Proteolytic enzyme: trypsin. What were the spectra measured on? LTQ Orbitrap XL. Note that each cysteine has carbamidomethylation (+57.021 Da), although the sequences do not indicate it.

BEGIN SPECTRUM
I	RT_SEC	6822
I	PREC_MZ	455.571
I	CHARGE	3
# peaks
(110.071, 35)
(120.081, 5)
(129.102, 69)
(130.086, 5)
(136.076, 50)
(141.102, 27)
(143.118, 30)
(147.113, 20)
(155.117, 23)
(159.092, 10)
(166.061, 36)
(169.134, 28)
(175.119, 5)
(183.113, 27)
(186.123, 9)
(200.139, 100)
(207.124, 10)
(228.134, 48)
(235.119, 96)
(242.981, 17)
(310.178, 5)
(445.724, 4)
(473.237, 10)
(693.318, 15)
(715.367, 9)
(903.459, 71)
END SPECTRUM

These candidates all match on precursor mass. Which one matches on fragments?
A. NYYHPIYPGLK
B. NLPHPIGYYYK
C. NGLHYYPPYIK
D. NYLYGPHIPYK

B, i.e. NLPHPIGYYYK.

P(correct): 0.99
Assignments: imm. H 110.071, y1-18 129.102, y1-17 130.086, imm. Y 136.076, y1 147.113, a2 200.139, internal PH-28 207.124, b2 228.134, internal PH 235.119, y2 310.178, y3 473.237, y5 693.318, y7 903.459